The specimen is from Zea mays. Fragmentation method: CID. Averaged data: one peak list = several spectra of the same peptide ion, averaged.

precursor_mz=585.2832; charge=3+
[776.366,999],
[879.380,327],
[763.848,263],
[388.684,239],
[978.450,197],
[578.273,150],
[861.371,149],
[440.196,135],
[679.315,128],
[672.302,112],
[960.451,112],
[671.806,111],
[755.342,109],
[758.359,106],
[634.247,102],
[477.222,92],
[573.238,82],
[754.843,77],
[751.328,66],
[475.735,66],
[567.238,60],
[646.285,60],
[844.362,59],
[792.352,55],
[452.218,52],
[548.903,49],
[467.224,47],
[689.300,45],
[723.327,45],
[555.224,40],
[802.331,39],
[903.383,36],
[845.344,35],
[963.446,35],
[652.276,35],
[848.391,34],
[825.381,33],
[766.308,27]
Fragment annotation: 477.222 -> y5; 578.273 -> y6 +T; 679.315 -> y7 +T; 776.366 -> y8 +P; 388.684 -> y8^2; 671.806 -> y13^2; 763.848 -> y15^2 +SP; 792.352 -> b7; 879.380 -> b8 +S; 440.196 -> b8^2; 978.450 -> b9 +V; 758.359 -> y8-H2O; 754.843 -> y15-H2O^2; 755.342 -> y15-NH3^2; 646.285 -> b6-H2O; 861.371 -> b8-H2O; 960.451 -> b9-H2O; 573.238 -> internal PTTGTN[Deamidated]; 672.302 -> y13^2 isotope
Matches:
1. NLSPHDQSVPTTGTN[Deamidated]GK (confidence 99%)
PTMs: deamidation on N15; Formula: C72H116N22O29; Intensity explained: 79%; Bonds covered: 8 of 16